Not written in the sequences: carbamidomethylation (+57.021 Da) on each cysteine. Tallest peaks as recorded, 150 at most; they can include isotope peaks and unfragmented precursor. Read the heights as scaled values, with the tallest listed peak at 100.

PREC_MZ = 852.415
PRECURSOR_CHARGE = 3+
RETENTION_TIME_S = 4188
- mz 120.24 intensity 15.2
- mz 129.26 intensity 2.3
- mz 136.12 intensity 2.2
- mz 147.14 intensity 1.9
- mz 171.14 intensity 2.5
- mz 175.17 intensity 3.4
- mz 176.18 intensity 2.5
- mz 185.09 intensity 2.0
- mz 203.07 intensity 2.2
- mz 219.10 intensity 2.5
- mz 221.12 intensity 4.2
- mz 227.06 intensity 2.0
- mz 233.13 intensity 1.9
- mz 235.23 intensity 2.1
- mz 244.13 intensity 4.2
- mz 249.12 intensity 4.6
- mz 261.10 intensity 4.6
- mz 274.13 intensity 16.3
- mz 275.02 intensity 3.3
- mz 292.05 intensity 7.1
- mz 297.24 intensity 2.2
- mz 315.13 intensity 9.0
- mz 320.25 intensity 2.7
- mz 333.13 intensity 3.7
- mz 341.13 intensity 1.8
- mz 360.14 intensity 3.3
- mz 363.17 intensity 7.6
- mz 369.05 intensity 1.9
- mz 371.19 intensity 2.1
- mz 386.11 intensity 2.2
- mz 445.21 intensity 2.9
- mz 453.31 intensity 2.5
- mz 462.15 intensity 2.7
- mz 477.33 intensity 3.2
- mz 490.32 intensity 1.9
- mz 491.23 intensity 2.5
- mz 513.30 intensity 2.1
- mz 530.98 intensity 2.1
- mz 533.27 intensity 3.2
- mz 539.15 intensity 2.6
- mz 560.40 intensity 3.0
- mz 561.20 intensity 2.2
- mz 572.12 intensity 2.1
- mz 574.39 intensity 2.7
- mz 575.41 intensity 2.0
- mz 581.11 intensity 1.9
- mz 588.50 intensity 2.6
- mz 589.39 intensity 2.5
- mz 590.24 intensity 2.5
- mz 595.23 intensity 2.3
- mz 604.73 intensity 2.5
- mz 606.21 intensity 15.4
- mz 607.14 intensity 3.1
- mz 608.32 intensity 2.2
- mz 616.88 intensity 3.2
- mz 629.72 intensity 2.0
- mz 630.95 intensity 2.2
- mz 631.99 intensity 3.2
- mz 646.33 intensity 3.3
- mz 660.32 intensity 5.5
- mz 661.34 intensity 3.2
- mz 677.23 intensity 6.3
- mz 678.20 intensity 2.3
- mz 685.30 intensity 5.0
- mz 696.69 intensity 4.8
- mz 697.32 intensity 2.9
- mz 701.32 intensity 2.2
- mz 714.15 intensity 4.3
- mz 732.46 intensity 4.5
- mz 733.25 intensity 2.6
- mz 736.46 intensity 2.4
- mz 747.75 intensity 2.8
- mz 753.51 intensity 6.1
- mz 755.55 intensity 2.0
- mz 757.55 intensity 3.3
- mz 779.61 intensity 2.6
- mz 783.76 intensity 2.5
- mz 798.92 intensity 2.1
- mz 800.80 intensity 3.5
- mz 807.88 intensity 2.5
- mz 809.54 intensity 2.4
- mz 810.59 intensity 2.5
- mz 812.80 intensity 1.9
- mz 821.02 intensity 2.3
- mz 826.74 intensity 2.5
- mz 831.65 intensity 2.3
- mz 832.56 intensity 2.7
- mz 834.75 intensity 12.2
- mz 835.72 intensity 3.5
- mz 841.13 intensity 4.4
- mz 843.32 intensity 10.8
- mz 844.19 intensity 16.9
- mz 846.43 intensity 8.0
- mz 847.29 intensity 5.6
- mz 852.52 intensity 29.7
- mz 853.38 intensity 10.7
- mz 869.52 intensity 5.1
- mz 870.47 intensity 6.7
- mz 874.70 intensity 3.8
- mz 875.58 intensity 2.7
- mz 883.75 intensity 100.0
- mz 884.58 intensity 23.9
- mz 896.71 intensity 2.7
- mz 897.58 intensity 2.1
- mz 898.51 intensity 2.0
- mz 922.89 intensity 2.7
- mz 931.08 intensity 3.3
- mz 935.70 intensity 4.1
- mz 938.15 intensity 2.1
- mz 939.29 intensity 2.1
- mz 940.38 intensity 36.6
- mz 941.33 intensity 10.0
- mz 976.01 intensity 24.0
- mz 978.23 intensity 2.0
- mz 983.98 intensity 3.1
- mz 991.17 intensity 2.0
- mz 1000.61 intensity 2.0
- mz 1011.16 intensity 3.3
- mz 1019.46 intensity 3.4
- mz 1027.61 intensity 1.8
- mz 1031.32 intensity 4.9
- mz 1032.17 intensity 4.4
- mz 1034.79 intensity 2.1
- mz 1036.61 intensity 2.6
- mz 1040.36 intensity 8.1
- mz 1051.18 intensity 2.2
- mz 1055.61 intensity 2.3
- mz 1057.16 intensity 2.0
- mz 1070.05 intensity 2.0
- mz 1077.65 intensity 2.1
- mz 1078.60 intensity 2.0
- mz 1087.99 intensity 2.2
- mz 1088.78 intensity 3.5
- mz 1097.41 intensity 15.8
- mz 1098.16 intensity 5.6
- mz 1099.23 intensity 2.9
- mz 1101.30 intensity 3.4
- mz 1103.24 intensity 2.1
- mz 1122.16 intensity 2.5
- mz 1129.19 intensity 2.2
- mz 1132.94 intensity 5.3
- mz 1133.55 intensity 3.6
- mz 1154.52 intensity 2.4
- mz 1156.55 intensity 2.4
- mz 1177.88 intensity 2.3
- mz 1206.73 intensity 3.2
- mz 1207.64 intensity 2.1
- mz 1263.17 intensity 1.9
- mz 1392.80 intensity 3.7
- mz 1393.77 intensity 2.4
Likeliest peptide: (carb)-TFANEALPYIADEHAHSATLANR - 0.90
Mods: carbamylation on the N-terminus; Theoretical neutral mass: 2554.2201 Da; Cleavages seen: 10 of 22; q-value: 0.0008; Measured neutral mass: 2554.223 Da
Interpreted peaks: y1 175.17, y3 360.14, y9 940.38, y16²⁺ 883.75, y19²⁺ 1040.36, y20²⁺ 1097.41, b2 292.05, b3 363.17, b5 606.21, b6 677.23, b15²⁺ 844.19, b2-H2O 274.13, y15²⁺ or b15-H2O²⁺ 834.75, immonium Y 136.12, b5 13C 607.14, b6 13C 678.20, y9 13C 941.33

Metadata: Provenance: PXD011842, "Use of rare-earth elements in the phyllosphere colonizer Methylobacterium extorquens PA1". The sample material stems from Methylorubrum extorquens PA1. Sample details: strain: PA1; material: bacterial cells; setting: in planta (Arabidopsis thaliana phyllosphere). The digestion used trypsin. Acquisition details: instrument Orbitrap Fusion, fragmentation HCD. Fragment masses are of low resolution, good to about 0.5 m/z.